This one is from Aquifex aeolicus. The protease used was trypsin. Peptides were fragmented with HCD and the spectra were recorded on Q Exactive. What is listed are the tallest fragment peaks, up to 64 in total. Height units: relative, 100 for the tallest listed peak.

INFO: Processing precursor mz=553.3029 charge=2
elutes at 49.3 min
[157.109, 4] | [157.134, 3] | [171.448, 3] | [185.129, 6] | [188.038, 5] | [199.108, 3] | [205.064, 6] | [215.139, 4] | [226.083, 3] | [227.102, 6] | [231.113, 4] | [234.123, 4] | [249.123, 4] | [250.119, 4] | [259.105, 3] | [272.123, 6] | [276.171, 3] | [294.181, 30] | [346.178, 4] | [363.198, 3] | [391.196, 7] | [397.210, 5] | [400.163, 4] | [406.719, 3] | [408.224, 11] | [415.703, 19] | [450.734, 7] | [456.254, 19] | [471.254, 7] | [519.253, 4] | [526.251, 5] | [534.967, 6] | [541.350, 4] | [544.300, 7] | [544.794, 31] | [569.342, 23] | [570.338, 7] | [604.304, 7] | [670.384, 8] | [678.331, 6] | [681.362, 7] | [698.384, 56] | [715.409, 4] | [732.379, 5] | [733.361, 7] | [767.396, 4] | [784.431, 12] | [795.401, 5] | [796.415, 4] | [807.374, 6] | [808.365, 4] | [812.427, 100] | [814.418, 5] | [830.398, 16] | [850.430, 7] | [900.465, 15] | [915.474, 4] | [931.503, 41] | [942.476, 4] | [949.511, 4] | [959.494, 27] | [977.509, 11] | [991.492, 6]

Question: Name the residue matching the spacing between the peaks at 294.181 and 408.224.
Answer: Gap of 114.043 observed, consistent with residue mass 114.043 for asparagine (N).

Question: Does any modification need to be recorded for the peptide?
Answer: No, there is none to report.

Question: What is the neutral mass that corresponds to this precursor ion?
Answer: 1104.591 Da, from (m/z − 1.00728) × 2.

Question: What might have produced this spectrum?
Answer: RVAELENFK
P(correct): 99%
Other possibilities: none in contention

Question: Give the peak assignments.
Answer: 294.181 is y2+, 408.224 is y3+, 850.430 is y7+, 456.254 is b4+, 569.342 is b5+, 698.384 is b6+, 812.427 is b7+, 406.719 is b7++, 959.494 is b8+, 391.196 is y3-NH3+, 519.253 is y4-H2O+, 276.171 is b5-H2O++, 681.362 is b6-NH3+, 795.401 is b7-NH3+, 942.476 is b8-NH3+, 541.350 is a5+, 670.384 is a6+, 784.431 is a7+, 931.503 is a8+, 544.300 is prec-H2O++, 544.794 is prec-NH3++